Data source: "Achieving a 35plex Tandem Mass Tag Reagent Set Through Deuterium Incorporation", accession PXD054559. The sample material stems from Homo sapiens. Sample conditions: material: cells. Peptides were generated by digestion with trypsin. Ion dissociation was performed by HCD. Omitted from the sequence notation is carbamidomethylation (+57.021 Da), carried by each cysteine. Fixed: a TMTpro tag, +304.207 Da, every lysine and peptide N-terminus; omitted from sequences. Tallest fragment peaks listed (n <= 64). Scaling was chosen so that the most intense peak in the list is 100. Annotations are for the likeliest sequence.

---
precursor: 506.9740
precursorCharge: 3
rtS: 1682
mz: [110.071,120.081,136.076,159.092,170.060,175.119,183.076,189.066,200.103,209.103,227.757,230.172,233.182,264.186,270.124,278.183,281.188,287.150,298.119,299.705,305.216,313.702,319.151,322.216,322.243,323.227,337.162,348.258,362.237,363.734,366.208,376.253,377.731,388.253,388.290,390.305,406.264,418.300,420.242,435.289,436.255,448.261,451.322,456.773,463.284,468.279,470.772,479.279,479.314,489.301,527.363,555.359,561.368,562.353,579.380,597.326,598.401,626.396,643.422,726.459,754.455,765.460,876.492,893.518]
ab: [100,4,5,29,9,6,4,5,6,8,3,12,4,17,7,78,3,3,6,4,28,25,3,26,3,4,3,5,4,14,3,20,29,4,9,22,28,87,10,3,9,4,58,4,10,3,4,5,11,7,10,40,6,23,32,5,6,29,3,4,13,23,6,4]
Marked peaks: y1 +K at 451.322; y2 +Q at 579.380; y3 +W at 765.460; y4 +Q at 893.518; b1 +I at 418.300; b2 +H at 555.359; b2^2 at 278.183; b3 +A at 626.396; b3^2 at 313.702; b4 +Q at 754.455; b4^2 at 377.731; b5^2 +W at 470.772; y2-H2O at 561.368; y2-NH3 at 562.353; y4-NH3 at 876.492; a1 at 390.305; a2 at 527.363; a3 at 598.401; a4 at 726.459; AQ internal at 200.103; HA internal at 209.103; HAQ internal at 337.162; H immonium at 110.071; W immonium at 159.092; whole tag at 305.216
Interpretation: IHAQWQK (0.99)
Mass error: +2.5 ppm | Share of listed intensity explained: 70% | Bond coverage: 6 of 6 | Protein: Hydroxymethylglutaryl-CoA synthase, cytoplasmic (HMGCS1, Q01581) | Residues: 240-246 | Observed mass: 1517.900 Da | Order taken from the database: none